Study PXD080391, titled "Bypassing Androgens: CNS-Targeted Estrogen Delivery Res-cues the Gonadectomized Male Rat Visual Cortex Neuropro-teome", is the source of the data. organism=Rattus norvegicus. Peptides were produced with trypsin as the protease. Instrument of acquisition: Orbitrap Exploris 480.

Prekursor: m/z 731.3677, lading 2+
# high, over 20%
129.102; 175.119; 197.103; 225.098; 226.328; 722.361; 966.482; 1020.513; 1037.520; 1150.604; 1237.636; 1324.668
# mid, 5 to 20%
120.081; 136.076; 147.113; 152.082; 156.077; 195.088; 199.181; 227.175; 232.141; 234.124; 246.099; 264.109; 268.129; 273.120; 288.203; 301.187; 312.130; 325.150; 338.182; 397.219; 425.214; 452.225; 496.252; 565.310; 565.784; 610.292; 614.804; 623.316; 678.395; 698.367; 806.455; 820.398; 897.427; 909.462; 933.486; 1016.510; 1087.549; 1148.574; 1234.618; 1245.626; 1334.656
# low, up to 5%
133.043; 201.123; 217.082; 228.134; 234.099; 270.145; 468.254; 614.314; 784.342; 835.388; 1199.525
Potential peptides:
1. HSSLAGCQIINYR (confidence 99%)
Modified residues: none
Calculated monoisotopic mass: 1460.7194 Da
Precursor error: +1.0 ppm
Organism: Rattus norvegicus
Measured neutral mass: 1460.721 Da
Residues whose order the peaks leave open: none
What each peak is: {"175.12": "y1", "338.18": "y2", "452.23": "y3", "565.31": "y4", "678.40": "y5", "806.46": "y6", "909.46": "y7", "966.48": "y8", "1037.52": "y9", "1150.60": "y10", "1237.64": "y11", "1324.67": "y12", "225.10": "b2", "312.13": "b3", "425.21": "b4", "496.25": "b5", "784.34": "b8", "897.43": "b9", "197.10": "a2", "397.22": "a4", "468.25": "a5", "722.36": "p-18^2", "199.18": "int(II-28)", "201.12": "int(SL)", "227.18": "int(II)", "228.13": "int(IN)", "136.08": "Imm-Y"}